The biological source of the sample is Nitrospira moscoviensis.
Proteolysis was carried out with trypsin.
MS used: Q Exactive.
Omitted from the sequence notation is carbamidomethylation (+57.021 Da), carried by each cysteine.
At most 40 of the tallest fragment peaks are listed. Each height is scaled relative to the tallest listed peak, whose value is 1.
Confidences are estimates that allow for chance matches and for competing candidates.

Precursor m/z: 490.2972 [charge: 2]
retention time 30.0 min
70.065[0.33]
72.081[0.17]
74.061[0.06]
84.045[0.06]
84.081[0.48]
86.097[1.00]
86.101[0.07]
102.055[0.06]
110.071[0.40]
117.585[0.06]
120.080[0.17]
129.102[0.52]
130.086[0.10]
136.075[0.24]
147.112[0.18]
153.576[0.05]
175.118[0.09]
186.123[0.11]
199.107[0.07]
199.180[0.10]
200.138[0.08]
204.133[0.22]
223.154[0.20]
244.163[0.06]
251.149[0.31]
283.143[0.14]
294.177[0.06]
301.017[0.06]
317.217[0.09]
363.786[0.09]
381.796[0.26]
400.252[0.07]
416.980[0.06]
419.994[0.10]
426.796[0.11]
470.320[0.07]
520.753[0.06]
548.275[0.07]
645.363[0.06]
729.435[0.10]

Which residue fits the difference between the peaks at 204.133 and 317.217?
For a gap of 113.084, the match is leucine or isoleucine (L/I), with residue mass 113.084.

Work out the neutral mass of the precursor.
Using (m/z − 1.00728) × 2, the mass is 978.580 Da.

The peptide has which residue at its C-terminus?
K, lysine.

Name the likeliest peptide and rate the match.
HLTPTLLGK - 0.98

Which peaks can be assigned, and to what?
86.097 [imm. L/I] | 129.102 [y1-H2O] | 84.081 [imm. K-NH3] | 110.071 [imm. H] | 70.065 [imm. P] | 251.149 [b2] | 204.133 [y2] | 223.154 [a2] | 147.112 [y1] | 186.123 [y2-H2O] | 130.086 [y1-NH3] | 317.217 [y3] | 199.107 [TP internal] | 645.363 [b6-H2O] | 74.061 [imm. T]